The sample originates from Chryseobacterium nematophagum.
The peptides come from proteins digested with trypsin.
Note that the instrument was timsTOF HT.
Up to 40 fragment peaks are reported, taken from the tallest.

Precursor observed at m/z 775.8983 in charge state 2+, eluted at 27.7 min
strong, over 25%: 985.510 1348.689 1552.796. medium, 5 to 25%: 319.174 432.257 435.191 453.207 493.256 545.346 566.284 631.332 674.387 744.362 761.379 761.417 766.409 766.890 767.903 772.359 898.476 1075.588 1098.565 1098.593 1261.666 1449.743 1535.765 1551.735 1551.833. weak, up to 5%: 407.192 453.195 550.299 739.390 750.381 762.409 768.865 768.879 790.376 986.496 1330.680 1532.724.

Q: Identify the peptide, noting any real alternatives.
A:
1) TTSYISHSEIISGR (confidence 0.99)

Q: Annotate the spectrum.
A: {"1348.689": "y12", "985.510": "y9", "898.476": "y8", "761.417": "y7", "1449.743": "y13", "1098.593": "y10", "493.256": "y9(2+)", "1261.666": "y11", "566.284": "b5", "674.387": "y6", "432.257": "y4", "435.191": "b4-H2O", "631.332": "y11(2+)", "766.890": "precursor-H2O(2+)", "545.346": "y5", "319.174": "y3", "772.359": "b7-H2O", "1330.680": "y12-H2O", "790.376": "b7", "453.195": "b4"}